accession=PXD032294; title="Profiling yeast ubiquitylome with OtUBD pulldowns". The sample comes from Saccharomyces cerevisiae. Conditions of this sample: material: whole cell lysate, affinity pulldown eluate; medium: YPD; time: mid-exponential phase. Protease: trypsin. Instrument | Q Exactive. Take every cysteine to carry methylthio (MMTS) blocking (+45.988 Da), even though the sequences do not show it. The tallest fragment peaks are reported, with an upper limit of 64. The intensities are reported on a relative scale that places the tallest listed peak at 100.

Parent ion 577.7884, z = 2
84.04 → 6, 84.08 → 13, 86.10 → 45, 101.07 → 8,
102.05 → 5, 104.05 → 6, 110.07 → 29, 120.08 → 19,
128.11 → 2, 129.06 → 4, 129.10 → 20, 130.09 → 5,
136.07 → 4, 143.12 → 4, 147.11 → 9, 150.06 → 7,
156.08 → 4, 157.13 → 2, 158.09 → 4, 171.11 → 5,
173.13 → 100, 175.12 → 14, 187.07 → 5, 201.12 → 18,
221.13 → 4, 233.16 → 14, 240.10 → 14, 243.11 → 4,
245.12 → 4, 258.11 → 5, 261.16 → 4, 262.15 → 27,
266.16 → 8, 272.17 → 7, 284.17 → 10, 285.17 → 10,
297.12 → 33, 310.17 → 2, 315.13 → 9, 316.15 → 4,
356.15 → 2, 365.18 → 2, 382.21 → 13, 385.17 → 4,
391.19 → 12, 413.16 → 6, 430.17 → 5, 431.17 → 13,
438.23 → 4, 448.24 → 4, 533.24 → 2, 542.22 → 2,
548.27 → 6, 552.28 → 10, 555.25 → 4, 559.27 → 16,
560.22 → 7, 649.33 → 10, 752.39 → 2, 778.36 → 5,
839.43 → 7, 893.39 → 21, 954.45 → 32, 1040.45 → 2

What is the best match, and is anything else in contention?
TVDSSINQYK - 0.99

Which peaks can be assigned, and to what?
84.04,Q-NH3 immonium
84.08,K-NH3 immonium
86.10,L/I immonium
101.07,Q immonium
129.10,y1-H2O
130.09,y1-NH3
136.07,Y immonium
147.11,y1
173.13,a2
201.12,b2
310.17,y2
316.15,b3
385.17,b4-H2O
438.23,y3
552.28,y4
752.39,y6
839.43,y7
954.45,y8

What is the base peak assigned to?
Ion a2 is the peak at m/z 173.13: the first 2 residues (TV), charge 1+, minus CO.

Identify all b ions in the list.
b2 and b3.